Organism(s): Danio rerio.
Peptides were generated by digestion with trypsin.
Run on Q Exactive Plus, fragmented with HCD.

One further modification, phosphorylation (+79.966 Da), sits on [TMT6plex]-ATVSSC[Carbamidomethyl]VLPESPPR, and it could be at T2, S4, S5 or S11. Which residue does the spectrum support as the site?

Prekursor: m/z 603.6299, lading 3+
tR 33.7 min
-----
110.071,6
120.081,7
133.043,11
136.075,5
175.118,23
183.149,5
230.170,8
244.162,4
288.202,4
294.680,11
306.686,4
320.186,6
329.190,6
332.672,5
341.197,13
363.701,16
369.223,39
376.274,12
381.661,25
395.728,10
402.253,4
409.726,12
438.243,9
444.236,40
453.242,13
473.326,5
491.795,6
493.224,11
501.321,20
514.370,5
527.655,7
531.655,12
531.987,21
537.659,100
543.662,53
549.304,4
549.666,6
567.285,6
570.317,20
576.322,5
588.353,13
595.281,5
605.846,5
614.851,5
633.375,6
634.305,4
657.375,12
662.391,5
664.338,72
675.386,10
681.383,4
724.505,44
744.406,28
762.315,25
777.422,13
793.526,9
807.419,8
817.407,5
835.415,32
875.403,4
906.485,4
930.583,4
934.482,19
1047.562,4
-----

Supporting ion data: y6++ at 381.661, y6 at 762.315 and b6 at 835.415. Fit: S11, not S5. There is a fit between y6++ at 381.661, y6 at 762.315 and b6 at 835.415 and S11, and none between y6++ at 381.661, y6 at 762.315 and b6 at 835.415 and S4. Checked against y6++ at 381.661, y6 at 762.315 and b6 at 835.415: S11 fits, no fit for T2. The site is S11, that is, [TMT6plex]-ATVSSC[Carbamidomethyl]VLPES[Phospho]PPR.

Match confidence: almost certain
Annotation: immonium C(cam) 133.043; y1 175.118; intact tag 230.170; y6-H3PO4++ 332.672; y3 369.223; y6++ 381.661; b2 402.253; y4-H3PO4 438.243; a3 473.326; b3 501.321; y5-H3PO4 567.285; b4 588.353; b5-H2O 657.375; y6-H3PO4 664.338; b5 675.386; y6 762.315; y7-H3PO4 777.422; a6 807.419; b6-H2O 817.407; b6 835.415; y7 875.403; a7 906.485; b7 934.482; b8 1047.562